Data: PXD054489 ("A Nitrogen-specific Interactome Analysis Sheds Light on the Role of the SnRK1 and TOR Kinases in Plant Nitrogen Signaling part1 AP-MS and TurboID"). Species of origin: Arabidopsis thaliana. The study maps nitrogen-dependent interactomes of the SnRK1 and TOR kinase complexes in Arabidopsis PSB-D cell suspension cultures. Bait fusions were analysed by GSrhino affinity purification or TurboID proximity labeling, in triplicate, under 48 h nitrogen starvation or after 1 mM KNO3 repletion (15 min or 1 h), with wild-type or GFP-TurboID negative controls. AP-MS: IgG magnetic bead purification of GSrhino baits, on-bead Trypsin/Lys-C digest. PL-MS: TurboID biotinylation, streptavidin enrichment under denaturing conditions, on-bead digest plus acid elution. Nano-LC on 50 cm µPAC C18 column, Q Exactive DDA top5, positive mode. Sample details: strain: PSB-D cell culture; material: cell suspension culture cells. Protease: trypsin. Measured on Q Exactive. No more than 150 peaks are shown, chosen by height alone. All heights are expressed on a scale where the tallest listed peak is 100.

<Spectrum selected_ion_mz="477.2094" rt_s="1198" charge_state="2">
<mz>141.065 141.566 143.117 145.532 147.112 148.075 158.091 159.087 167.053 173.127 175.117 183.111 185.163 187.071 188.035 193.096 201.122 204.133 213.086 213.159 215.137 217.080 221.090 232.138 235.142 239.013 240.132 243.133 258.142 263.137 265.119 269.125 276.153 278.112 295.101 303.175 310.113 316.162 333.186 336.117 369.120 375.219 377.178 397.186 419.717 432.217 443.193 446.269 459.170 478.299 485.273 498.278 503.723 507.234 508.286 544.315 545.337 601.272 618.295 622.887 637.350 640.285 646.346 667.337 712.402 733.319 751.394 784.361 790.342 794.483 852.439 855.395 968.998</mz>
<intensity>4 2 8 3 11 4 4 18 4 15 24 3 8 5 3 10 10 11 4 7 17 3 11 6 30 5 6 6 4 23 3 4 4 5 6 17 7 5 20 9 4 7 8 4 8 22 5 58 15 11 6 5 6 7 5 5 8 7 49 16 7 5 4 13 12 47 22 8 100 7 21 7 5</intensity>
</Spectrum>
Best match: YGDWEQR - 0.99
Modifications: none; Molecular formula: C42H56N12O14; Theoretical neutral mass: 952.4039 Da; Precursor error: +0.4 ppm; Intensity explained: 35%; Cleavages seen: 6 of 6; Observed mass: 952.404 Da; Order not shown by the fragments: none
Fragment assignments:
m/z 158.091: y1-NH3
m/z 175.117: y1
m/z 193.096: a2
m/z 221.090: b2
m/z 303.175: y2
m/z 336.117: b3
m/z 432.217: y3
m/z 601.272: y4-NH3
m/z 618.295: y4
m/z 733.319: y5
m/z 790.342: y6